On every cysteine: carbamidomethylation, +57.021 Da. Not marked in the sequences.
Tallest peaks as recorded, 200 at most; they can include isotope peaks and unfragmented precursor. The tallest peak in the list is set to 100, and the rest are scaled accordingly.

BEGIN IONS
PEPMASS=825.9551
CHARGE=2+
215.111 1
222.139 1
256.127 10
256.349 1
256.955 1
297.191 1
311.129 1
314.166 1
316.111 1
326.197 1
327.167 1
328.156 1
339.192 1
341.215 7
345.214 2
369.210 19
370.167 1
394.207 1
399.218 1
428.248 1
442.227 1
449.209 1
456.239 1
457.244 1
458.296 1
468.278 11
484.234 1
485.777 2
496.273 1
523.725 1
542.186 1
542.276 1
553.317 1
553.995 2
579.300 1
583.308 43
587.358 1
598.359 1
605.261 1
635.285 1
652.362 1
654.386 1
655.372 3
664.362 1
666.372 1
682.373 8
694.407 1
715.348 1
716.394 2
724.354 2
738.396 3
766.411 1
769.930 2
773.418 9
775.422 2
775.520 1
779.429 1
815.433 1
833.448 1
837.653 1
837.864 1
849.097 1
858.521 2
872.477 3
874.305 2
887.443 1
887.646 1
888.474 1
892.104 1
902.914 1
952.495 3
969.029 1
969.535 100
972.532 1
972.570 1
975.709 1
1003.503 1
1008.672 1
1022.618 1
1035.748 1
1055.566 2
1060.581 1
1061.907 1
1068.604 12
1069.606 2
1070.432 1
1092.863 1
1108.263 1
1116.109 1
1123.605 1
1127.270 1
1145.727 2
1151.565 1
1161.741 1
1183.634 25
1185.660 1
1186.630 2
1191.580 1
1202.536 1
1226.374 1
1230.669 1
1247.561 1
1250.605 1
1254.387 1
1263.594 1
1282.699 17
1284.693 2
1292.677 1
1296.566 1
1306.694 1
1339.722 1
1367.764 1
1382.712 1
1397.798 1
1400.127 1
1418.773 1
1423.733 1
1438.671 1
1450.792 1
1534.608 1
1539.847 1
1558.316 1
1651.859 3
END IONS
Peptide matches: {"VLGESPVPHTM[+15.9949]LNLK": "weak"}
Labelled peaks:
b4: 399.218
b6: 583.308
a7: 654.386
b7-H2O: 664.362
b7: 682.373
b8: 779.429
y7: 872.477
y8-NH3: 952.495
y8: 969.535
y9: 1068.604
y9 isotope: 1069.606

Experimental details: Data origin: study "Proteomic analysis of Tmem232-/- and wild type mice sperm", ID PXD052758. Biological source: Mus musculus. Experimental condition: material: sperm from caudal epididymis; time: 8 weeks old; multiplexed genotypes: Tmem232 knockout and wild type. Proteins were subjected to digestion with trypsin. Acquired on timsTOF Pro. Processing: isotope clusters collapsed and converted to charge 1; other peaks left as measured.